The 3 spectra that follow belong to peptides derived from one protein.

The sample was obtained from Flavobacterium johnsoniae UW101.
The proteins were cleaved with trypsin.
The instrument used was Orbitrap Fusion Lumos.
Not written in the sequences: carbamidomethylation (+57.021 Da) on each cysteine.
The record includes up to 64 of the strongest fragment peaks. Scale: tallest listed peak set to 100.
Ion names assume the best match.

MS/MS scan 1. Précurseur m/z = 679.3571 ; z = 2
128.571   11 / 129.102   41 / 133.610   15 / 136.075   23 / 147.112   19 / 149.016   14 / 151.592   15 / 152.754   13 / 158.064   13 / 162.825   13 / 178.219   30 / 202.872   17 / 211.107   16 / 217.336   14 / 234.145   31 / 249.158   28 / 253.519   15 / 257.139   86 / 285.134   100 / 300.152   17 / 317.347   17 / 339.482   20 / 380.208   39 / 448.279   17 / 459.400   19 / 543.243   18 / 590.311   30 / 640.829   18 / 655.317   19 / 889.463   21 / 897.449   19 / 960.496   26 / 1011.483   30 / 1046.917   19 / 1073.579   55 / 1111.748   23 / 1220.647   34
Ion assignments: 147.112 (y1), 234.145 (y2), 590.311 (y5), 889.463 (y8), 960.496 (y9), 1073.579 (y10), 1220.647 (y11), 285.134 (b2), 655.317 (b6), 897.449 (b8), 1011.483 (b9), 129.102 (y1-H2O), 380.208 (b3-H2O), 257.139 (a2), 300.152 (int(EGI))
Match: HFIAEGIENISK 99%

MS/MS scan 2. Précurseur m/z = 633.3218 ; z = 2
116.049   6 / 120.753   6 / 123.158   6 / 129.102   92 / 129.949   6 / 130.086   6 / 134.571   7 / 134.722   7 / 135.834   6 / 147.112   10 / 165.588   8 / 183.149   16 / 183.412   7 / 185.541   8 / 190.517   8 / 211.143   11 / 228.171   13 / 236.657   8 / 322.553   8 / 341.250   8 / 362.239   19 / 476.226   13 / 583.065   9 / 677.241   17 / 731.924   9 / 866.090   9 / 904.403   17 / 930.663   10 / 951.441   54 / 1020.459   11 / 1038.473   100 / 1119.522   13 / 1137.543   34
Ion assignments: 147.112 (y1), 362.239 (y3), 951.441 (y8), 476.226 (y8 2+), 1038.473 (y9), 1137.543 (y10), 228.171 (b2), 904.403 (b8), 1119.522 (b10), 129.102 (y1-H2O), 130.086 (y1-NH3), 1020.459 (y9-H2O), 211.143 (b2-NH3), 677.241 (int(PDDFDS))
Match: KVSPDDFDSKK 99%

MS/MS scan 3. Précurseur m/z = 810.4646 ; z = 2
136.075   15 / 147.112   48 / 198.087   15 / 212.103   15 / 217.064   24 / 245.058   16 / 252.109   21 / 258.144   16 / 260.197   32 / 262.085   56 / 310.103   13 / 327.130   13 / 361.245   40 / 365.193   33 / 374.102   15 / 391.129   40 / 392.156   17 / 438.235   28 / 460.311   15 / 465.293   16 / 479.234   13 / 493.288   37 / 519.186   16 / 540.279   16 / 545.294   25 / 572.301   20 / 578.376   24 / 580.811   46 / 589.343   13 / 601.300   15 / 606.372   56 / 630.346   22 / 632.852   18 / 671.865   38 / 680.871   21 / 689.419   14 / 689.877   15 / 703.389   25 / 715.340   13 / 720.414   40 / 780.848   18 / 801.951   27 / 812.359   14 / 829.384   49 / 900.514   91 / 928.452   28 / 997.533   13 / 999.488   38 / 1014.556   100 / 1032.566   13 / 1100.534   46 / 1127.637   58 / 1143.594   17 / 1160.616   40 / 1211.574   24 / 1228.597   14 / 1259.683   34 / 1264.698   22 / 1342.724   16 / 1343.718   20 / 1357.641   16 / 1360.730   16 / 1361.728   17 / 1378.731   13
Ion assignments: 147.112 (y1), 260.197 (y2), 361.245 (y3), 460.311 (y4), 689.419 (y7), 900.514 (y9), 1014.556 (y10), 1127.637 (y11), 1264.698 (y12), 632.852 (y12 2+), 1378.731 (y13), 689.877 (y13 2+), 493.288 (b4), 606.372 (b5), 720.414 (b6), 1032.566 (b9), 545.294 (b10 2+), 1160.616 (b11), 580.811 (b11 2+), 1259.683 (b12), 630.346 (b12 2+), 1360.730 (b13), 680.871 (b13 2+), 997.533 (y10-NH3), 1361.728 (y13-NH3), 589.343 (b5-NH3), 703.389 (b6-NH3), 1143.594 (b11-NH3), 572.301 (b11-NH3 2+), 1342.724 (b13-H2O), 671.865 (b13-H2O 2+), 465.293 (a4), 578.376 (a5), 801.951 (p-NH3 2+), 212.103 (int(NP)), 252.109 (int(NH)), 365.193 (int(LNH)), 479.234 (int(NHIN)), 540.279 (int(PNTGAV)), 1343.718 (b13-H2O 13C)
Match: KLNHINPNTGAVTIK 99%
Likely co-fragmented peptide: M[Oxidation]NEQTAVNNYYQK, charge 2, m/z 809.86; its peaks: 262.085 (b2), 391.129 (b3), 438.235 (y3), 519.186 (b4), 601.300 (y4), 715.340 (y5), 829.384 (y6), 928.452 (y7), 999.488 (y8), 1100.534 (y9), 1228.597 (y10), 1357.641 (y11)

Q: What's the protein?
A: Glyoxalase/bleomycin resistance protein/dioxygenase (Fjoh_3191, A5FF04).

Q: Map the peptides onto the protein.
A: KLNHINPNTGAVTIK (83-97), KVSPDDFDSKK (211-221), HFIAEGIENISK (259-270).

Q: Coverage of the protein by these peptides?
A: Covered residues: 38/334 (11%).